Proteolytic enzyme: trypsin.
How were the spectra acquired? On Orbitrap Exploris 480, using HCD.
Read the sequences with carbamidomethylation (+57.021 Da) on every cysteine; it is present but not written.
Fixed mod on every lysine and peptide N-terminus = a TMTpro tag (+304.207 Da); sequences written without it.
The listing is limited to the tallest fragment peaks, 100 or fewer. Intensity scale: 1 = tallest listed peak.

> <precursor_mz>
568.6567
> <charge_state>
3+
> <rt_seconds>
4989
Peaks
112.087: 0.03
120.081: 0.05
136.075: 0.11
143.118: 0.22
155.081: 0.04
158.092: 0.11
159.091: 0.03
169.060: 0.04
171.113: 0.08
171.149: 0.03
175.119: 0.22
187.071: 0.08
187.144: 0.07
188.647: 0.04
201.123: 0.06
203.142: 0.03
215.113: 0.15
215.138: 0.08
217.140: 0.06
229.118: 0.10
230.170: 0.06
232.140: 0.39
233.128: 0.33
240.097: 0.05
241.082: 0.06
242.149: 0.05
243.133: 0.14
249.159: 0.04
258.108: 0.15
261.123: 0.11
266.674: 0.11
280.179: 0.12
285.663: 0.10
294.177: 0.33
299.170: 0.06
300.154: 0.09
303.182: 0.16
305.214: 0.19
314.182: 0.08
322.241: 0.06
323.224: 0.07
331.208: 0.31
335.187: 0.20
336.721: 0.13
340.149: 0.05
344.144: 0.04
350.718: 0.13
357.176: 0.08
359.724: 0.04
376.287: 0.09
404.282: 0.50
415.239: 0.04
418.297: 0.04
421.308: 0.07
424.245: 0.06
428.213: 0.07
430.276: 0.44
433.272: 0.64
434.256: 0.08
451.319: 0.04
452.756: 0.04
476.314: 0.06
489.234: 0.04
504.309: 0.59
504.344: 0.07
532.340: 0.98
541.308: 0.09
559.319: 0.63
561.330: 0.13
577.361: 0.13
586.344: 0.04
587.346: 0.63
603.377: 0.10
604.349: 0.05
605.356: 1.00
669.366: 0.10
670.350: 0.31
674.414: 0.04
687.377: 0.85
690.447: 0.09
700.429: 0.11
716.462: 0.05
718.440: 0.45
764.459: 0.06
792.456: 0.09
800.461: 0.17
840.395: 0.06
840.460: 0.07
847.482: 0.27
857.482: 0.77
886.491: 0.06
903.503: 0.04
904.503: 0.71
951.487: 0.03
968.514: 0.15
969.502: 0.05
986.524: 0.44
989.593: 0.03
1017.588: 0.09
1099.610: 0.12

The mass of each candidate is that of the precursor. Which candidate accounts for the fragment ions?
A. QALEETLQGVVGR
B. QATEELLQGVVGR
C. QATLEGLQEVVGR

Candidate C.

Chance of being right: 0.99
Annotated peaks: 175.119 -> y1, 232.140 -> y2, 331.208 -> y3, 430.276 -> y4, 559.319 -> y5, 687.377 -> y6, 800.461 -> y7, 857.482 -> y8, 986.524 -> y9, 1099.610 -> y10, 433.272 -> b1, 504.309 -> b2, 605.356 -> b3, 718.440 -> b4, 847.482 -> b5, 904.503 -> b6, 1017.588 -> b7, 158.092 -> y1-NH3, 215.113 -> y2-NH3, 314.182 -> y3-NH3, 541.308 -> y5-H2O, 669.366 -> y6-H2O, 670.350 -> y6-NH3, 335.187 -> y6-H2O++, 840.460 -> y8-NH3, 968.514 -> y9-H2O, 969.502 -> y9-NH3, 587.346 -> b3-H2O, 700.429 -> b4-H2O, 886.491 -> b6-H2O, 476.314 -> a2, 577.361 -> a3, 690.447 -> a4, 989.593 -> a7, 143.118 -> int(GL-CO), 169.060 -> int(EG-H2O), 171.113 -> int(GL), 187.071 -> int(EG), 187.144 -> int(TL-CO), 201.123 -> int(EV-CO), 215.138 -> int(TL), 229.118 -> int(EV), 240.097 -> int(QE-H2O), 242.149 -> int(LQ), 243.133 -> int(LE), 258.108 -> int(QE), 299.170 -> int(GLQ), 300.154 -> int(LEG), 357.176 -> int(QEV), 428.213 -> int(EGLQ), 112.087 -> Imm-R-NH3, 305.214 -> cleaved tag